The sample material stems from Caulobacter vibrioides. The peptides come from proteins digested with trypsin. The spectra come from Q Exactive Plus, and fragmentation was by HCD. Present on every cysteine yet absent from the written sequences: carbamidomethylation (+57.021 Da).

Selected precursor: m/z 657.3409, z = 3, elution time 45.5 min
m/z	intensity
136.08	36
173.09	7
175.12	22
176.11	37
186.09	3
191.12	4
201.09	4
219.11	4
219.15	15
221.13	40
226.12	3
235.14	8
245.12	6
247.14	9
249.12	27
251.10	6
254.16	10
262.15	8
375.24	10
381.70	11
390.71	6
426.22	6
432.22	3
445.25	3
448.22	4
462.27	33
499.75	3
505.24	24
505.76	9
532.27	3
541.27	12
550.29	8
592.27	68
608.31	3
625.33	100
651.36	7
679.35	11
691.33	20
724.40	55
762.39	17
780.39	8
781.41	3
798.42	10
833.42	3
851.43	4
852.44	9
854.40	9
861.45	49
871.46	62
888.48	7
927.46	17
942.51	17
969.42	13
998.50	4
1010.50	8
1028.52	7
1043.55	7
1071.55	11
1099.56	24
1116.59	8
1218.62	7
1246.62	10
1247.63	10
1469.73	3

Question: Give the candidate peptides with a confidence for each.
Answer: FTPRPGAAETAFVYSISR (confident)

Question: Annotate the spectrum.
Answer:
175.12  y1
262.15  y2
375.24  y3
462.27  y4
625.33  y5
724.40  y6
871.46  y7
942.51  y8
1043.55  y9
861.45  y16^2+
249.12  b2
798.42  b8
927.46  b9
1028.52  b10
1099.56  b11
1246.62  b12
245.12  y2-NH3
445.25  y4-NH3
608.31  y5-NH3
852.44  y16-H2O^2+
781.41  b8-NH3
390.71  b8-H2O^2+
1010.50  b10-H2O
505.76  b10-H2O^2+
541.27  b11-H2O^2+
221.13  a2
1071.55  a11
1218.62  a12
173.09  internal-TA
191.12  internal-AF-CO
201.09  internal-AE
219.11  internal-AF
219.15  internal-FV-CO
226.12  internal-PGA
247.14  internal-FV
251.10  internal-YS
254.16  internal-PR
136.08  Y immonium

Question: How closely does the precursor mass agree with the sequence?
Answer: The calculated m/z is 657.3425, so the error is -2.5 ppm.

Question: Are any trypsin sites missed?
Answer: The peptide contains none.